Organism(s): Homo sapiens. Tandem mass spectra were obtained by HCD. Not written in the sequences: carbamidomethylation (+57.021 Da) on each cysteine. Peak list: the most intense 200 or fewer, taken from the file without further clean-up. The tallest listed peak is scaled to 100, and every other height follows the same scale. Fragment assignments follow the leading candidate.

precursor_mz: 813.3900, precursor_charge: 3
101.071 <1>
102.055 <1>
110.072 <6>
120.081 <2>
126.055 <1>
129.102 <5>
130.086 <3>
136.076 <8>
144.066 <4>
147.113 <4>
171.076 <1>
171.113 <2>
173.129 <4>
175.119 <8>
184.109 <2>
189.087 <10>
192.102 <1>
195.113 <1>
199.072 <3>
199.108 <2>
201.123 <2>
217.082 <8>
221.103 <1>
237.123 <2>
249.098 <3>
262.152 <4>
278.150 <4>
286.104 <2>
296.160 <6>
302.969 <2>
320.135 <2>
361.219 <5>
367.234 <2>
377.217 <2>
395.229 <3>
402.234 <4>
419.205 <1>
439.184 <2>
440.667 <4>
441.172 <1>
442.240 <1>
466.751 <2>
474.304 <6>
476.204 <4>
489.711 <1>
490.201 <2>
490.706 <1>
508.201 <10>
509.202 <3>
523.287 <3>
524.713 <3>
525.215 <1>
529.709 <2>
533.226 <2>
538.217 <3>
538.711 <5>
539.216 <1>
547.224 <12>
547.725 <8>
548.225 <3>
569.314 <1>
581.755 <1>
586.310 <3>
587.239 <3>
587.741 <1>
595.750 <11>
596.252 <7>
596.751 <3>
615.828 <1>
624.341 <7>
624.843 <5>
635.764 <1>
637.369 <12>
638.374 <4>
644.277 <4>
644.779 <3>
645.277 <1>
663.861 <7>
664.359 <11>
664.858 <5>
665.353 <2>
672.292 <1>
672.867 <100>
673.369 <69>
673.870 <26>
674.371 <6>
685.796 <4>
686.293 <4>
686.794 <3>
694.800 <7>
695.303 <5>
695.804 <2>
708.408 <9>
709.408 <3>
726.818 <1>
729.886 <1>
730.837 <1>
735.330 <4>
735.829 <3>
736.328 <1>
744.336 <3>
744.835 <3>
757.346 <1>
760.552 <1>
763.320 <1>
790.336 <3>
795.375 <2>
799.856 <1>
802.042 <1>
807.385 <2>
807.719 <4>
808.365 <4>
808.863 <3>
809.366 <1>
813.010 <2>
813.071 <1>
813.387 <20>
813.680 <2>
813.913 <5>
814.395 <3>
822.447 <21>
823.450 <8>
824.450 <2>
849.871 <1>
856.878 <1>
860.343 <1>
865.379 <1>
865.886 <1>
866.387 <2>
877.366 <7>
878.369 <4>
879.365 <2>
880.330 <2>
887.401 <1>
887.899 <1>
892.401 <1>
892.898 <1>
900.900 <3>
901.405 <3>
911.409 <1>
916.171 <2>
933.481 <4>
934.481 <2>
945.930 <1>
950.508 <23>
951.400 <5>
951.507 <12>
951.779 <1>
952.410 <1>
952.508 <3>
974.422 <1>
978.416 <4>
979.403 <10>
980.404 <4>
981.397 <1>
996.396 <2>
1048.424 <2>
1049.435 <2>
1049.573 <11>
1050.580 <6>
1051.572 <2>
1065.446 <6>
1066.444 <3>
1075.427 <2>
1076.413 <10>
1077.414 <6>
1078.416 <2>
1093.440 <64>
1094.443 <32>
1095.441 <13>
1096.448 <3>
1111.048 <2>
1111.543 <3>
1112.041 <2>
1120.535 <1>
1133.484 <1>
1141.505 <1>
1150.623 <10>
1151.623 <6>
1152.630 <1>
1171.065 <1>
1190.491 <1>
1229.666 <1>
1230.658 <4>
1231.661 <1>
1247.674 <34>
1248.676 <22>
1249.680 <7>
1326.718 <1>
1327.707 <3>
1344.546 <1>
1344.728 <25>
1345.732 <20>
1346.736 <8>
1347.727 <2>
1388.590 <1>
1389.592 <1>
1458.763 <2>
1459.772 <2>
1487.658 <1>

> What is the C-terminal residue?
Arginine, symbol R.

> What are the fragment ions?
175.119	y1 +R
262.152	y2 +S
361.219	y3 +V
474.304	y4 +I
637.369	y5 +Y
708.408	y6 +A
822.447	y7 +N
950.508	y8 +Q
1049.573	y9 +V
1150.623	y10 +T
1247.674	y11 +P
624.341	y11^2
1344.728	y12 +P
672.867	y12^2
1458.763	y13 +N
729.886	y13^2
933.481	y8-NH3
466.751	y8-H2O^2
1229.666	y11-H2O
1230.658	y11-NH3
615.828	y11-NH3^2
1326.718	y12-H2O
1327.707	y12-NH3
663.861	y12-H2O^2
664.359	y12-NH3^2
538.711	b9-H2O^2
587.239	b10-H2O^2
635.764	b11-H2O^2
686.293	b12-H2O^2
799.856	b14-H2O^2
856.878	b15-H2O^2
892.401	b16-H2O^2
974.422	b17-NH3^2
807.385	precursor-H2O^3
807.719	precursor-NH3^3
813.387	precursor^3
171.076	TS-H2O internal
171.113	PT-CO internal
173.129	TV-CO internal
189.087	TS internal
195.113	PP internal
199.072	DT-H2O internal
199.108	PT internal
201.123	TV internal
217.082	DT internal
278.150	PPT-H2O internal
296.160	PPT internal
395.229	PPTV internal
523.287	PPTVQ internal
101.071	imm. Q
136.076	imm. Y
539.216	b9-H2O^2+i
587.741	b10-H2O^2+i
624.843	y11^2+i
638.374	y5+i
664.858	y12-NH3^2+i
665.353	y12-NH3^2+2i
673.369	y12^2+i
673.870	y12^2+2i
674.371	y12^2+3i
686.794	b12-H2O^2+i
709.408	y6+i
823.450	y7+i
824.450	y7+2i
892.898	b16-H2O^2+i
934.481	y8-NH3+i
951.507	y8+i
952.508	y8+2i
1050.580	y9+i
1151.623	y10+i
1152.630	y10+2i
1231.661	y11-NH3+i
1248.676	y11+i
1249.680	y11+2i
1345.732	y12+i
1346.736	y12+2i
1347.727	y12+3i
1459.772	y13+i

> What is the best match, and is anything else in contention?
TCRDTSCVNPPTVQNAYIVSR, probability 99%